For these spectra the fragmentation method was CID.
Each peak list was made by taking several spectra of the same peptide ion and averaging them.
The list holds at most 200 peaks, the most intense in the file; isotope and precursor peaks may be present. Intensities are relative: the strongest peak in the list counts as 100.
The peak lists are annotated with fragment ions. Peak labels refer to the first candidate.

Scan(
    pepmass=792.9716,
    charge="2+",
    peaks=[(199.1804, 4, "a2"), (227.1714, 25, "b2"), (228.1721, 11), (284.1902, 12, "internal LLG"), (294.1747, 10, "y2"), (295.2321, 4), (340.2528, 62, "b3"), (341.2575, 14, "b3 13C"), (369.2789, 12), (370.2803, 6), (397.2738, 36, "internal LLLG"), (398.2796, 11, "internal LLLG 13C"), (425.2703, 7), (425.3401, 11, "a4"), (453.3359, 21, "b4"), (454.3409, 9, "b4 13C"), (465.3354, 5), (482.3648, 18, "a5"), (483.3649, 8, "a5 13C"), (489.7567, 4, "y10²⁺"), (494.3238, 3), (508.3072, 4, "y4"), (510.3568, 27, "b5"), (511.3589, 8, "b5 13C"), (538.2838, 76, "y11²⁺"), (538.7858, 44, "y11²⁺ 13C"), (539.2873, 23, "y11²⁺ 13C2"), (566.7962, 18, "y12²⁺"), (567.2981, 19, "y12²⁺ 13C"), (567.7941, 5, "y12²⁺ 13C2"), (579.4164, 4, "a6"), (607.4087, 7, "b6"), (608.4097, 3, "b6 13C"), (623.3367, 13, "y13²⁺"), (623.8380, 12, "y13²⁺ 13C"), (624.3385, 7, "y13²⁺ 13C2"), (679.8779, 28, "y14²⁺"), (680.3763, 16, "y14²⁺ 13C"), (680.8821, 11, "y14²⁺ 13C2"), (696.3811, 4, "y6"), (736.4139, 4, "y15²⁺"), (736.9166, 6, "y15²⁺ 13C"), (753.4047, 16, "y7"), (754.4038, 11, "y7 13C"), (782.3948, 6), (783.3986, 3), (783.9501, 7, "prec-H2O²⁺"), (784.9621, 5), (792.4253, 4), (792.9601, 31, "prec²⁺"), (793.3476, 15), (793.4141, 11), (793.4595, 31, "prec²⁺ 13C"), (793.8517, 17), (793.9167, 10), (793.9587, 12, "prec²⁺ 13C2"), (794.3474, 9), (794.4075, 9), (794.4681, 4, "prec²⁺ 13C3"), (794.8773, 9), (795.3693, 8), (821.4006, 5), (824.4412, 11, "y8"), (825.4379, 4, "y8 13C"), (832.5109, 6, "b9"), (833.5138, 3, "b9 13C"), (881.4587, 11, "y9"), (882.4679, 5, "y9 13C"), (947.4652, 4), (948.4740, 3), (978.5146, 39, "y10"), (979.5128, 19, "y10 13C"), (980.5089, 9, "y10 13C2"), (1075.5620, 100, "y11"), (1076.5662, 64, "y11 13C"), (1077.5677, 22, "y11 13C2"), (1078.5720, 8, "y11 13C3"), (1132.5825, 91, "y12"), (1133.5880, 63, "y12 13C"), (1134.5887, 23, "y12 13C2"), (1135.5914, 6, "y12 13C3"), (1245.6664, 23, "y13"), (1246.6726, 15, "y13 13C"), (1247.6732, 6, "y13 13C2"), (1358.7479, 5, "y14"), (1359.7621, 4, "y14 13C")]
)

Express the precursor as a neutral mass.
The neutral mass is 1583.929 Da, from (m/z − 1.00728) × 2.

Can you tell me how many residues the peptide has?
Number of residues: 16.

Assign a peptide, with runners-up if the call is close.
  LLLLGPPGAGTSTIFK | 0.99

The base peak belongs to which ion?
m/z 1075.5620 corresponds to y11, i.e. the last 11 residues (PPGAGTSTIFK), charge 1+.

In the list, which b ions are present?
b2, b3, b4, b5, b6 and b9.